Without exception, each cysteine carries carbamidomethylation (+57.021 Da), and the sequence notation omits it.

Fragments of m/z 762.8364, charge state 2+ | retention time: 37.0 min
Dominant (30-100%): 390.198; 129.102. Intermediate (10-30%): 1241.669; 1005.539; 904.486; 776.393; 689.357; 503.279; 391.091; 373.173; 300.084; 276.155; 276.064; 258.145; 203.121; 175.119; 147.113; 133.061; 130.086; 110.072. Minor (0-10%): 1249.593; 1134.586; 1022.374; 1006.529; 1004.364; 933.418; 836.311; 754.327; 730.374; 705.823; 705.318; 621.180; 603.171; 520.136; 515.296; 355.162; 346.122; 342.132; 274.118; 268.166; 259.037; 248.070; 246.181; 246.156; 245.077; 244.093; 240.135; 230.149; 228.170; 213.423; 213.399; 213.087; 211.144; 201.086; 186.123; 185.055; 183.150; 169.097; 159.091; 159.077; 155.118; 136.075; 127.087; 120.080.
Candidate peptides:
* DCDETKSWINEK (confidence 99%)
Molecular formula: C63H97N17O25S
Calculated monoisotopic mass: 1523.6562 Da
Share of listed intensity explained: 66%
Bond coverage: 11 of 11
Neutral mass: 1523.658 Da
Residues the ladder does not order: none
Peak annotations: y1-H2O at 129.102; y1-NH3 at 130.086; y1 at 147.113; immonium W at 159.091; internal TK at 230.149; internal NE at 244.093; internal DE at 245.077; a2 at 248.070; y2-H2O at 258.145; internal SW at 274.118; b2 at 276.064; y2 at 276.155; internal DET at 346.122; y3-NH3 at 373.173; y3 at 390.198; b3 at 391.091; y4 at 503.279; internal KSWI at 515.296; b4 at 520.136; b5-H2O at 603.171; b5 at 621.180; y5 at 689.357; y11^2 at 705.318; y11^2+i at 705.823; parent-NH3^2 at 754.327; y6 at 776.393; b7 at 836.311; y7 at 904.486; b8-H2O at 1004.364; y8 at 1005.539; b8 at 1022.374; y9 at 1134.586; y10 at 1249.593

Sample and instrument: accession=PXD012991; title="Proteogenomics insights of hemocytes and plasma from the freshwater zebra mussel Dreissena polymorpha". The sample originates from Dreissena polymorpha. The peptides result from digestion with trypsin. The instrument in this experiment was Q Exactive.